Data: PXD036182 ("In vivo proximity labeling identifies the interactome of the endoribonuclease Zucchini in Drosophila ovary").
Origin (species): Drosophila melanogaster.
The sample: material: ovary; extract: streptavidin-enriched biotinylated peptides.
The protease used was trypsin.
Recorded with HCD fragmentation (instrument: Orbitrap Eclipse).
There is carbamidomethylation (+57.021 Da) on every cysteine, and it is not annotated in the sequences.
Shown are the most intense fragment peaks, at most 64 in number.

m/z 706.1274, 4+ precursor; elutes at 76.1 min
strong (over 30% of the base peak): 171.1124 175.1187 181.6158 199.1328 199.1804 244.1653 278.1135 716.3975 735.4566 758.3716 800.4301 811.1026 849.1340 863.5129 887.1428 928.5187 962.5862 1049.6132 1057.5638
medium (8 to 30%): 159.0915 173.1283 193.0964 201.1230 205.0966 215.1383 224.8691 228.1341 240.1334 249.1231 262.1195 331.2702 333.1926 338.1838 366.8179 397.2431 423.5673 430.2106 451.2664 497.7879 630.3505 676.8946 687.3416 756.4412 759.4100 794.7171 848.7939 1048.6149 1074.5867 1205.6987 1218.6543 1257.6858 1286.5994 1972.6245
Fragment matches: y1 (175.1187); b2 (278.1135); y2 (338.1838); b4-H2O (430.2106); y5 (687.3416); y6 (800.4301); y21+++ (811.1026); y22+++ (848.7939); y22+++ isotope (849.1340); y7 (928.5187); y8 (1057.5638); y10 (1257.6858)
ID: YNLGLDLRTAAYVNSIEKIFTTYR (0.90)
Modified residues: none
Calculated mass: 2820.4810 Da
Matched intensity: 27%
Bonds covered: 9 of 23
Source protein: Glutamate dehydrogenase, mitochondrial (Gdh, P54385)